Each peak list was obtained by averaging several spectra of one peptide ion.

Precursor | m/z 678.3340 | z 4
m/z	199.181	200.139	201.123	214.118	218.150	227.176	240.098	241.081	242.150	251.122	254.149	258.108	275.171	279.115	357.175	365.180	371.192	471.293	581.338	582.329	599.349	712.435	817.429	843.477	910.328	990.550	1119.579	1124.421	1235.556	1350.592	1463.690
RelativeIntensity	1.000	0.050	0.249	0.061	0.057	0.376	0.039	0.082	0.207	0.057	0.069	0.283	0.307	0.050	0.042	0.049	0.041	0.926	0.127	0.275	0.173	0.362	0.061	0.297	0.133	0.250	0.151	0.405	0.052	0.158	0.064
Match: IIN(deam)GGEHADNNVDIQEFMIQPVGAK
Est. probability: 75%
Lower-ranked matches: IINGGEHADNN(deam)VDIQEFMIQPVGAK (confidence 10%); IINGGEHADN(deam)NVDIQEFMIQPVGAK (confidence 10%)
The fragments leave the site open.
Protein's organism: Escherichia coli
Assignments under the best match: 199.181 [a2] | 200.139 [y2-H2O] | 201.123 [y2-NH3] | 214.118 [internal NV] | 218.150 [y2] | 227.176 [b2] | 240.098 [internal QE-H2O] | 242.150 [internal IQ] | 251.122 [internal FM-CO] | 254.149 [internal PVG] | 258.108 [internal QE] | 275.171 [y3] | 279.115 [internal FM] | 357.175 [internal DIQ] | 371.192 [internal IQE] | 471.293 [y5] | 582.329 [y6-NH3] | 599.349 [y6] | 712.435 [y7] | 843.477 [y8] | 990.550 [y9] | 1119.579 [y10] | 1235.556 [b12] | 1350.592 [b13] | 1463.690 [b14]

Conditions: Sampled organism(s): Escherichia coli. For these spectra the fragmentation method was HCD.